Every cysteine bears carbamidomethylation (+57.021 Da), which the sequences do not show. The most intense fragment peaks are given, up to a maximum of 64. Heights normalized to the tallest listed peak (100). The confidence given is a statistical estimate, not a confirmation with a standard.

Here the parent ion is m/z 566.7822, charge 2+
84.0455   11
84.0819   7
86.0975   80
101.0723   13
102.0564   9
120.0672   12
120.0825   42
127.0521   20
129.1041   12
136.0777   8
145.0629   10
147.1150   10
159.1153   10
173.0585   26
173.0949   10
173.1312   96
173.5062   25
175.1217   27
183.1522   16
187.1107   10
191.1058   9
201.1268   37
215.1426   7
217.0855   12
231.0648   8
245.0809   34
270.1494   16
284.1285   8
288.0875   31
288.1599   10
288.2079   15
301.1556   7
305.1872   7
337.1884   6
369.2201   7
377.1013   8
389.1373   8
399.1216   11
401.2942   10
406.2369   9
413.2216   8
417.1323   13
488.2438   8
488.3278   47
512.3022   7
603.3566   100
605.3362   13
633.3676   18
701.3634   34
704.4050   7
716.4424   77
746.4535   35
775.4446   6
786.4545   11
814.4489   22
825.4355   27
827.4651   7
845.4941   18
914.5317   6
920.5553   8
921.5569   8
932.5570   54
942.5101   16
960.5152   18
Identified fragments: {"175.1217": "y1", "288.2079": "y2", "401.2942": "y3", "488.3278": "y4", "603.3566": "y5", "716.4424": "y6", "845.4941": "y7", "960.5152": "y8", "173.0585": "b2", "288.0875": "b3", "417.1323": "b4", "942.5101": "y8-H2O", "399.1216": "b4-H2O", "145.0629": "a2", "389.1373": "a4", "84.0455": "imm. E-H2O", "86.0975": "imm. L/I", "102.0564": "imm. E"}
Sequence: GDDELDSLIR (99%)
Modifications: none | Calculated mass: 1131.5408 Da | Precursor mass error: +8.0 ppm | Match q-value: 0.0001 | Source protein: Histone H2A.Z (HTZ1, Q12692) | Location: 98-107 | Organism: Saccharomyces cerevisiae

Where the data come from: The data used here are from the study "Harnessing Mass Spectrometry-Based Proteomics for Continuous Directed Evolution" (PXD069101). In terms of species, the sample is from Saccharomyces cerevisiae. Recorded for this sample: method: nano C18 LC, Orbitrap Fusion DDA, label-free. Proteins were cut into peptides with trypsin. Fragmented by HCD.